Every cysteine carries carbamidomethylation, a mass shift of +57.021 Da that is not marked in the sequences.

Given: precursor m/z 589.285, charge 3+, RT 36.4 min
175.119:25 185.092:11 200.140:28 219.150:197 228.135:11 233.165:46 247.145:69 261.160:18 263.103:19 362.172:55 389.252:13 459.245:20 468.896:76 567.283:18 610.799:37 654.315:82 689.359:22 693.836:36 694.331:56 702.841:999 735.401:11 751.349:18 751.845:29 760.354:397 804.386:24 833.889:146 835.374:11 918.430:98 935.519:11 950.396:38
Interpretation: VFDPSSSENREETLR, near certain, 99%
PTMs: none; Monoisotopic mass: 1764.8279 Da; Bonds covered: 9 of 14; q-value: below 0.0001; Order not fixed by the main ion series: S7-E8, N9-E12, T13-L14
What each peak is: {"175.119": "y1", "185.092": "internal-PS", "219.150": "a2", "247.145": "b2", "263.103": "internal-FD", "362.172": "b3", "389.252": "y3", "459.245": "y7^2+", "468.896": "y12^3+", "567.283": "y9^2+", "610.799": "y10^2+", "654.315": "y11^2+", "693.836": "y12-18^2+", "694.331": "y12-17^2+", "702.841": "y12^2+", "751.349": "y13-18^2+", "751.845": "y13-17^2+", "760.354": "y13^2+", "833.889": "y14^2+"}

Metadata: The sample derives from Cricetulus griseus. Sample conditions: strain: CHO-K1GS (non-antibody producing); material: cell pellet; medium: CD FortiCHO with 4 mM L-glutamine; treatment: cycloheximide before harvest; dose: 100 µg/ml for 5 min; time: 96 h (exponential phase). Protease used: trypsin. Tandem mass spectra were obtained on Orbitrap Eclipse by means of HCD fragmentation.